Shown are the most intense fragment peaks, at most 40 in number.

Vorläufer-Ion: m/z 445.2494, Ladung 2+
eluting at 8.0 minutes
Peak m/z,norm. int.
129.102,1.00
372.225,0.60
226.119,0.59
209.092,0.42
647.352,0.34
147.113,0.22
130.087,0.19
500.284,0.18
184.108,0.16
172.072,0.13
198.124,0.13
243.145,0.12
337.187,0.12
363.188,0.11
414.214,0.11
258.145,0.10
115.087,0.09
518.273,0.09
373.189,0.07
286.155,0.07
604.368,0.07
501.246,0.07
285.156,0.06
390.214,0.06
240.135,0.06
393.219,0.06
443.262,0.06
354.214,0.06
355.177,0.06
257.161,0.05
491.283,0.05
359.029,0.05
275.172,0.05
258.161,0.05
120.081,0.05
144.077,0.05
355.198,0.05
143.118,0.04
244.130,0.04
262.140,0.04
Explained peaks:
y1+	147.113
y2+	275.172
y3+	372.225
y4+	443.262
y5+	500.284
y6+	647.352
b2+	243.145
b3+	390.214
b5+	518.273
y1-H2O+	129.102
y1-NH3+	130.087
y2-H2O+	257.161
y2-NH3+	258.145
y3-H2O+	354.214
y3-NH3+	355.198
b2-NH3+	226.119
b3-NH3+	373.189
b5-NH3+	501.246
b7-H2O++	363.188
imm F	120.081
ID: NKFGAPQK - firm
Mods: none
Chemical formula: C40H64N12O11
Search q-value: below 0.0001
Species: Mus musculus
Neutral mass: 888.484 Da
Residues whose order the peaks leave open: N1-K2

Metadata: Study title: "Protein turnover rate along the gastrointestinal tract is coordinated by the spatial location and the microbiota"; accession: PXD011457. Material from Mus musculus was analysed. The sample: fraction: SAX fraction pH 11. Proteins were cut into peptides with trypsin. For these spectra the fragmentation method was HCD.